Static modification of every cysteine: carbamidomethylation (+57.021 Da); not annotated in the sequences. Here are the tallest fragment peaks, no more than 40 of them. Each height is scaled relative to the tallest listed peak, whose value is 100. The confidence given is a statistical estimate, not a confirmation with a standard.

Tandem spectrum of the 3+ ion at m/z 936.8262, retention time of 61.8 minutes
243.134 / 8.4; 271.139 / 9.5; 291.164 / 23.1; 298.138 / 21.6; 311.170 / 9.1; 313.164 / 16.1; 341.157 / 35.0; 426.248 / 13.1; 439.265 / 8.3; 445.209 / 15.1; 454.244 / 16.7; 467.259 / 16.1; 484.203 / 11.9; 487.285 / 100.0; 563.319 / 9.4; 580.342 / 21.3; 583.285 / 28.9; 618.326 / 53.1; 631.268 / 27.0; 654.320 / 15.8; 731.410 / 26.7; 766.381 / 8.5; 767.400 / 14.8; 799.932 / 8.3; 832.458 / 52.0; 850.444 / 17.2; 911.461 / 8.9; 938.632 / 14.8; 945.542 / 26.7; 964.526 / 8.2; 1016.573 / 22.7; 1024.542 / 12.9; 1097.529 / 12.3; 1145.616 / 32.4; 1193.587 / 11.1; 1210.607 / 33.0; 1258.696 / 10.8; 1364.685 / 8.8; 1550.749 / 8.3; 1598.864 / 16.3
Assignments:
m/z 243.134: IE internal
m/z 271.139: VNG internal
m/z 291.164: y3
m/z 298.138: EPA internal
m/z 311.170: PVN internal
m/z 341.157: PGW internal
m/z 445.209: PAEF internal
m/z 454.244: IPGW internal
m/z 467.259: PVNGV internal
m/z 484.203: b5
m/z 487.285: y5
m/z 580.342: PVNGVI internal
m/z 583.285: PGWIE internal
m/z 618.326: y6
m/z 631.268: b6
m/z 654.320: PGWIEA internal
m/z 731.410: y7
m/z 799.932: y15 2+
m/z 832.458: y8
m/z 945.542: y9
m/z 1016.573: y10
m/z 1097.529: b11
m/z 1145.616: y11
m/z 1193.587: b12-NH3
m/z 1210.607: b12
m/z 1258.696: y12
m/z 1364.685: b14
m/z 1550.749: b15
m/z 1598.864: y15
Call: GEPAEFPVNGVIPGWIEALTLMPVGSK [99%]
Modified residues: none
Chemical formula: C130H202N30O37S
Calculated monoisotopic mass: 2807.4568 Da
Precursor mass error: -0.0 ppm
Bond coverage: 14 of 26
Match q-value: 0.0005
Observed mass: 2807.457 Da

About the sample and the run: The enzyme used for digestion was trypsin. The experiment used HCD for fragmentation.